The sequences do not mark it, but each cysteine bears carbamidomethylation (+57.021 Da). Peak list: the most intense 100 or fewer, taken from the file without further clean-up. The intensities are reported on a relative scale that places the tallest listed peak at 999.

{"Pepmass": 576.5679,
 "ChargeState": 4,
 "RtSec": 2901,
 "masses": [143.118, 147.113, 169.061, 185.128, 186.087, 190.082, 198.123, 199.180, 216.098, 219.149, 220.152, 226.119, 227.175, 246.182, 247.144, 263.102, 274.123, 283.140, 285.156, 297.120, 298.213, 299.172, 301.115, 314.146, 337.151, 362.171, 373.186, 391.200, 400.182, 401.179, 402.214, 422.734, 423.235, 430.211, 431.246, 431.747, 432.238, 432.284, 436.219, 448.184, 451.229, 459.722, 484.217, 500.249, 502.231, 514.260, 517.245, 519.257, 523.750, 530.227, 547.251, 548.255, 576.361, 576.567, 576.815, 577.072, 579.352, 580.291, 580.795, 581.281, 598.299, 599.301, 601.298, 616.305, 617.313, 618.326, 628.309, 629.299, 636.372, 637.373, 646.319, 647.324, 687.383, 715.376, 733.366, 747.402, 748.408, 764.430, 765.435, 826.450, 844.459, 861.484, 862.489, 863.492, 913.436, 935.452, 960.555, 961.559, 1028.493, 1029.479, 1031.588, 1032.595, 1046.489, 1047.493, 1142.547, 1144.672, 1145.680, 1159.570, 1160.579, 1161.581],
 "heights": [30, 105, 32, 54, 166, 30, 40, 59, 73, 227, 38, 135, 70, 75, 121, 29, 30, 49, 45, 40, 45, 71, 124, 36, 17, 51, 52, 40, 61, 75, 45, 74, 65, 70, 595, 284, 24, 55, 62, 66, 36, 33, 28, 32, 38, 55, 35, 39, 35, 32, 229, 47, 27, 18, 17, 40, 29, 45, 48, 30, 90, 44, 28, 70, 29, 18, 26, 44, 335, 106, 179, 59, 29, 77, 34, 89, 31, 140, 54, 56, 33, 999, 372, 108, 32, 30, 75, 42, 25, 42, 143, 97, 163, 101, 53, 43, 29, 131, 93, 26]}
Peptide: VFDGQVSQGQLIAVPQGFSVVK
Estimated probability: 99%
Molecular formula: C105H167N27O31 | Calculated mass: 2302.2321 Da | Cleavages seen: 15 of 21 | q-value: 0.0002
Fragment ions: 147.113 is y(1); 185.128 is int(IA); 186.087 is int(GQ); 198.123 is int(PQ-CO); 199.180 is int(LI-CO); 216.098 is int(SQ); 219.149 is a(2); 220.152 is a(2)+i; 226.119 is int(PQ); 227.175 is int(LI); 246.182 is y(2); 247.144 is b(2); 263.102 is int(FD); 283.140 is int(PQG); 285.156 is int(GQV); 298.213 is int(LIA); 299.172 is int(GQL); 301.115 is int(DGQ); 314.146 is int(QGQ); 362.171 is b(3); 391.200 is int(GFSV); 400.182 is int(DGQV); 401.179 is b(4)-H2O; 422.734 is y(8)-NH3(2+); 423.235 is y(8)-NH3(2+)+i; 430.211 is int(PQGF); 431.246 is y(8)(2+); 431.747 is y(8)(2+)+i; 432.284 is y(4); 448.184 is int(FDGQ); 519.257 is a(5); 530.227 is b(5)-NH3; 547.251 is b(5); 548.255 is b(5)+i; 576.567 is precursor(4+); 576.815 is precursor(4+)+i; 579.352 is y(5); 616.305 is int(PQGFSV); 617.313 is int(PQGFSV)+i; 618.326 is a(6); 628.309 is b(6)-H2O; 629.299 is b(6)-NH3; 636.372 is y(6); 637.373 is y(6)+i; 646.319 is b(6); 647.324 is b(6)+i; 747.402 is y(7)-NH3; 748.408 is y(7)-NH3+i; 764.430 is y(7); 765.435 is y(7)+i; 844.459 is y(8)-NH3; 861.484 is y(8); 862.489 is y(8)+i; 863.492 is y(8)+2i; 960.555 is y(9); 961.559 is y(9)+i; 1031.588 is y(10); 1032.595 is y(10)+i; 1046.489 is b(10); 1047.493 is b(10)+i; 1142.547 is b(11)-NH3; 1144.672 is y(11); 1145.680 is y(11)+i; 1159.570 is b(11); 1160.579 is b(11)+i; 1161.581 is b(11)+2i

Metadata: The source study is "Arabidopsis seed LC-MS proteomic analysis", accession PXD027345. Derived from Arabidopsis thaliana. Digestion of the proteins employed trypsin. Fragmentation was carried out by HCD, with Q Exactive HF as the instrument.